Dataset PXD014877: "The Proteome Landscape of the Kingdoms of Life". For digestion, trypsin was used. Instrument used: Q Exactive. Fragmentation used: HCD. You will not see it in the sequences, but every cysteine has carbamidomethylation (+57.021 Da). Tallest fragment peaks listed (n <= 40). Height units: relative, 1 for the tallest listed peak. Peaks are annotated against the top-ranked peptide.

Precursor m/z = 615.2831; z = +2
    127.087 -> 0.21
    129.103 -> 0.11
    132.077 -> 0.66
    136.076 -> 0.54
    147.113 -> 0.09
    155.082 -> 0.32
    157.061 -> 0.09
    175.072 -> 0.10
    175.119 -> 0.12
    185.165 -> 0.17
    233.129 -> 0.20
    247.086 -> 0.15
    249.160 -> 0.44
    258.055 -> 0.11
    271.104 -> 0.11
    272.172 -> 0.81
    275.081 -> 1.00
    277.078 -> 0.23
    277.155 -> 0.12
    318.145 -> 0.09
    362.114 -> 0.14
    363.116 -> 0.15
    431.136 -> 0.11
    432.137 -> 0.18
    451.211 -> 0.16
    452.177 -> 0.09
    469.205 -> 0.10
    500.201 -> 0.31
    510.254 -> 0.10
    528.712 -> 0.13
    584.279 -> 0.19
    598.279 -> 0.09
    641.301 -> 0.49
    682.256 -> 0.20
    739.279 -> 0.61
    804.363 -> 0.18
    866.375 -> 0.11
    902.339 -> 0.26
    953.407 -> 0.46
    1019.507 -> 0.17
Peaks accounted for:
| m/z | ion |
|---|---|
| 147.11 | y(1) |
| 866.38 | y(8) |
| 953.41 | y(9) |
| 277.16 | b(2) |
| 129.10 | y(1)-H2O |
| 249.16 | a(2) |
| 136.08 | immonium Y |
Assignment: LYSAEDESTSK [0.90]
Modifications: none | Chemical formula: C51H80N12O23 | Precursor error: +4.6 ppm | Matched intensity: 19% | Cleavages seen: 3 of 10 | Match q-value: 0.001 | Protein match: Crystallin zeta like 1 (CRYZL1, A0A8V0YEC1) | Position in protein: 244-254 | Species: Gallus gallus | Observed mass: 1228.552 Da | Order not fixed by the main ion series: L1-Y2, A4-S10